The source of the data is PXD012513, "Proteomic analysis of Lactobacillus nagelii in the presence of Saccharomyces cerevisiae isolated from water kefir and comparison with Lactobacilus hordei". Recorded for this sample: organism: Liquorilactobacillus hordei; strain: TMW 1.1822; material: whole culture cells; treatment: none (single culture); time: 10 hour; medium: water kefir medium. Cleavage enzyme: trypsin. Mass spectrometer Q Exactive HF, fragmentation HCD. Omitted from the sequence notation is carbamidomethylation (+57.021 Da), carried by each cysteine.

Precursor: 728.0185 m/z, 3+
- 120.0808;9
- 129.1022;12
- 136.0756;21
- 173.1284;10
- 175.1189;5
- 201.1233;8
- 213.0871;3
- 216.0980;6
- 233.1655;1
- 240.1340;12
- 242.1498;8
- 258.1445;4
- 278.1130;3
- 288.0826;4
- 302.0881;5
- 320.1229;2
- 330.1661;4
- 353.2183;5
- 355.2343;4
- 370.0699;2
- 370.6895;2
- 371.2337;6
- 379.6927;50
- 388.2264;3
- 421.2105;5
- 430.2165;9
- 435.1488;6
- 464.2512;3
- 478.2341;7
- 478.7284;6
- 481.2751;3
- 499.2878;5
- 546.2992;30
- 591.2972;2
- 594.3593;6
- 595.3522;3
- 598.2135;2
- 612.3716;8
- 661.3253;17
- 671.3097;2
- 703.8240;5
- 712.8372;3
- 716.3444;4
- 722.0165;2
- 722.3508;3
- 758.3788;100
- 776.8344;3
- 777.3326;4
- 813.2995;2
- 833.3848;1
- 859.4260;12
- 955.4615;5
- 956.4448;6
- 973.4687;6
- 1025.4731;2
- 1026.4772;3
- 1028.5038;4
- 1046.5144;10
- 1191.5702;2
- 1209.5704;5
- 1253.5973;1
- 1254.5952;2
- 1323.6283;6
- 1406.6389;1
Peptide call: EKLQIFGDDYNTPDGTNVR (0.99)
PTMs: none
Calculated mass: 2181.0338 Da
Error: -0.1 ppm
Cleavages seen: 11 of 18
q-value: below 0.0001
From protein: UDP-glucose 4-epimerase (BSQ49_09970, A0A3Q8CA45)
Residues: 204-222
Measured neutral mass: 2181.034 Da
Residues whose order the peaks leave open: E1-K2, L3-Q4, F6-D9, G15-T16, N17-V18
Labelled peaks: 120.0808 imm. F, 136.0756 imm. Y, 175.1189 y1, 213.0871 internal-PD, 216.0980 internal-NT, 240.1340 b2-18, 242.1498 internal-LQ, 258.1445 b2, 278.1130 internal-YN, 288.0826 internal-GDD, 320.1229 internal-FGD, 353.2183 b3-18, 355.2343 internal-LQI, 370.6895 y7-18(2+), 379.6927 y7(2+), 388.2264 y3, 421.2105 y8-18(2+), 430.2165 y8(2+), 435.1488 internal-FGDD, 478.2341 y9-18(2+), 478.7284 y9-17(2+), 481.2751 b4-18, 499.2878 b4, 546.2992 y5, 594.3593 b5-18, 612.3716 b5, 661.3253 y6, 712.8372 b12(2+), 722.0165 precursor-18(3+), 722.3508 precursor-18(3+) M+1, 758.3788 y7, 776.8344 y14-18(2+), 777.3326 y14-17(2+), 833.3848 y15-18(2+), 859.4260 y8, 955.4615 y9-18, 956.4448 y9-17, 973.4687 y9, 1028.5038 b9-18, 1046.5144 b9, 1191.5702 b10-18, 1209.5704 b10, 1323.6283 b11